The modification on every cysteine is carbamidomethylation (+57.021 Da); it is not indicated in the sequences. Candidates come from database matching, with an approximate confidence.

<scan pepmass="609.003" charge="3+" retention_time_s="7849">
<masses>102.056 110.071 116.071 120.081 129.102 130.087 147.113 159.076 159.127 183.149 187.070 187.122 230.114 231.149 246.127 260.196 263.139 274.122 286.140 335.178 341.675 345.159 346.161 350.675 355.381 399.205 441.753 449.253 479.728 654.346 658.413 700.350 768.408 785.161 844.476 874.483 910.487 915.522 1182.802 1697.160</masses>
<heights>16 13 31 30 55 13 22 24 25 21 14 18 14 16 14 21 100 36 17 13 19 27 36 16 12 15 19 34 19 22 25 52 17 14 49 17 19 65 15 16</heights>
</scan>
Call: LKEVDDPIAGEGEVLIK
Certainty: 90%
PTMs: none
Elemental formula: C81H137N19O28
Calculated mass: 1823.9880 Da
Share of listed intensity explained: 43%
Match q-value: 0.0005
Precursor neutral mass: 1823.987 Da
Residues the ladder does not order: L1-D6, G10-E11, G12-L15
Identified fragments: y1 147.11, y2 260.20, y6 658.41, y8 844.48, y9 915.52, b6 700.35, b6^2 350.68, b7^2 399.21, b8 910.49, y1-H2O 129.10, y1-NH3 130.09, y9-H2O^2 449.25, b6-H2O^2 341.68, internal GEV 286.14, imm(E) 102.06

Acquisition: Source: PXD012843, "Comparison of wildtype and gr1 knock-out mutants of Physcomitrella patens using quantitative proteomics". The sample was sourced from Physcomitrium patens. Sample conditions: material: protonema; treatment: high light; time: 1 h; mixed genotypes: wild type background (plastid roGFP2 sensor line) and gr1 knockout. Proteolysis was carried out with trypsin. Acquisition: HCD on Q Exactive.